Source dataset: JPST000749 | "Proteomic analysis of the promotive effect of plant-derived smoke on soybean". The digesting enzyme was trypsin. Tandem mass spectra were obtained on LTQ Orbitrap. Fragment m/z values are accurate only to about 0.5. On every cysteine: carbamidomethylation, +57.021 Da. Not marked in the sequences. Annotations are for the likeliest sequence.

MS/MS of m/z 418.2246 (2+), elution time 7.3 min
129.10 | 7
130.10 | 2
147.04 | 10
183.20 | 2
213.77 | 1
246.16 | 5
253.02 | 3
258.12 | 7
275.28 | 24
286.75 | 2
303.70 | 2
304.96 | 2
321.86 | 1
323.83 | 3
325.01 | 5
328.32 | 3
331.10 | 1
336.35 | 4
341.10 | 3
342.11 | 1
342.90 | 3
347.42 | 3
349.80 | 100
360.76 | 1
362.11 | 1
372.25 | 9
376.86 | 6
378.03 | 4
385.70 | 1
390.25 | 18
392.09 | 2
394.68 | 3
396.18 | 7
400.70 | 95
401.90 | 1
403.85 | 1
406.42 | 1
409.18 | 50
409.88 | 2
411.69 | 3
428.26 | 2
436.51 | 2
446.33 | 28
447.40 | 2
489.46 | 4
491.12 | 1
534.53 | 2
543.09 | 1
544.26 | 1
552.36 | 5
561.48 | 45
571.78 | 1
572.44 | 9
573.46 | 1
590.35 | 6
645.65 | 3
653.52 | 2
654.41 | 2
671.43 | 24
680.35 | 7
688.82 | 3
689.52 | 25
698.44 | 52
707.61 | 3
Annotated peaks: 129.10 [y1-H2O], 147.04 [y1], 246.16 [y2], 275.28 [b2], 347.42 [y3], 349.80 [y6^2], 372.25 [b3-H2O], 390.25 [b3], 409.18 [p-H2O^2], 446.33 [y4], 447.40 [y4 iso1], 489.46 [b4], 561.48 [y5], 572.44 [b5-H2O], 573.46 [b5-H2O iso1], 590.35 [b5], 671.43 [b6-H2O], 689.52 [b6], 698.44 [y6]
Proposed peptide: HHDVTVK
Conf.: near certain, 99%
Chemical formula: C36H58N12O11 | Matched intensity: 66% | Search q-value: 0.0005 | Observed mass: 834.435 Da